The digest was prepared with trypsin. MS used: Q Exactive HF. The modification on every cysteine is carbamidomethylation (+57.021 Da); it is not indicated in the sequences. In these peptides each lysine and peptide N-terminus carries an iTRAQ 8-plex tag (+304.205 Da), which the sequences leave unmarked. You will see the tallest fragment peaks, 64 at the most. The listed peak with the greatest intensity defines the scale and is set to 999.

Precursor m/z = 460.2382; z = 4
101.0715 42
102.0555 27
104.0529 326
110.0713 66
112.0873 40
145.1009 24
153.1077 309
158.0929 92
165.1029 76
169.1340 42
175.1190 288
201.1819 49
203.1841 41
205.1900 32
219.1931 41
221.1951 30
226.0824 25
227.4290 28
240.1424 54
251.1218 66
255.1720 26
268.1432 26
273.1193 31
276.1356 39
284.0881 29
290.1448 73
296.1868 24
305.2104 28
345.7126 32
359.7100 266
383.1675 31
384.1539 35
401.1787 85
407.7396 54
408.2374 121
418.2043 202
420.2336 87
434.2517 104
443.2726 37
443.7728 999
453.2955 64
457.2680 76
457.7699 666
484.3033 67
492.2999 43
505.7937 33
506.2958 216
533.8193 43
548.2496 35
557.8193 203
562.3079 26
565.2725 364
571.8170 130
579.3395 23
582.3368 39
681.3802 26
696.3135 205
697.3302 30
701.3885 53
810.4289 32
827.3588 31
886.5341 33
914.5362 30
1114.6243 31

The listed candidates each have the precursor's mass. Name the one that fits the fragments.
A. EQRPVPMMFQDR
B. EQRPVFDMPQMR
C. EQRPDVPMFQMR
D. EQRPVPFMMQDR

(A)

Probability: 0.99
Marked peaks: 175.12 -> y1, 290.14 -> y2, 418.20 -> y3, 565.27 -> y4, 696.31 -> y5, 827.36 -> y6, 434.25 -> b1, 562.31 -> b2, 359.71 -> b3^2, 408.24 -> b4^2, 914.54 -> b5, 457.77 -> b5^2, 506.30 -> b6^2, 571.82 -> b7^2, 158.09 -> y1-NH3, 273.12 -> y2-NH3, 401.18 -> y3-NH3, 548.25 -> y4-NH3, 701.39 -> b3-NH3, 886.53 -> a5, 276.14 -> internal FQ, 101.07 -> immonium Q, 102.06 -> immonium E, 104.05 -> immonium M, 112.09 -> immonium R-NH3, 305.21 -> cleaved tag